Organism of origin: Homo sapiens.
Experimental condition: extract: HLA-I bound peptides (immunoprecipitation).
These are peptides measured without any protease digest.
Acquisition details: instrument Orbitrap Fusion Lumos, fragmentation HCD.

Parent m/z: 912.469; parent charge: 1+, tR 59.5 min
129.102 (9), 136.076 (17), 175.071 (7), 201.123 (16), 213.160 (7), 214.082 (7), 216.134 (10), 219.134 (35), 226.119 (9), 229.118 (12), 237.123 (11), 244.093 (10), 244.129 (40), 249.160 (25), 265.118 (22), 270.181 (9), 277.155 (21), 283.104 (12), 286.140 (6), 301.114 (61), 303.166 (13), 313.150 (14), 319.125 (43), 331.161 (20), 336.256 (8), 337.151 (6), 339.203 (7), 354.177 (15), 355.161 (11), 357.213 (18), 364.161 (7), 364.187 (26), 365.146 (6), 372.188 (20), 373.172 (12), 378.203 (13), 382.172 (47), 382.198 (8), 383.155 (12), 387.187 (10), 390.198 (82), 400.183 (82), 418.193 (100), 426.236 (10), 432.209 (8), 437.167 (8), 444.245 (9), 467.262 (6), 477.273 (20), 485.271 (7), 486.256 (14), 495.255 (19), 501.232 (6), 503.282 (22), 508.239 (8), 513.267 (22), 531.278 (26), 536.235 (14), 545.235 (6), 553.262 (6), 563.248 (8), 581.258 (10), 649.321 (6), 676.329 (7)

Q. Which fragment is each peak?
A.
418.193 b5
390.198 a5
400.183 b5-H2O
301.114 b4-H2O
319.125 b4
244.129 int SGV
219.134 y2
531.278 b6
364.187 y3-H2O
513.267 b6-H2O
503.282 a6
477.273 y4-H2O
331.161 int SSGV
357.213 int SGVI
136.076 Y immonium
201.123 y2-H2O
378.203 int IYT
270.181 int GVI
226.119 int SGV-H2O
382.198 y3
676.329 b7-H2O
175.071 b2

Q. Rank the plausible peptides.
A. SSSGVIYTV 99%

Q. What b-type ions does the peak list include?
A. b2, b4, b5 and b6.

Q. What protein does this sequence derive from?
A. Nesprin-1 (SYNE1, Q8NF91), residues 8026 to 8034.

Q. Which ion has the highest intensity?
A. The ion b5 gives the peak at m/z 418.193; it corresponds to the first 5 residues (SSSGV), charge 1+.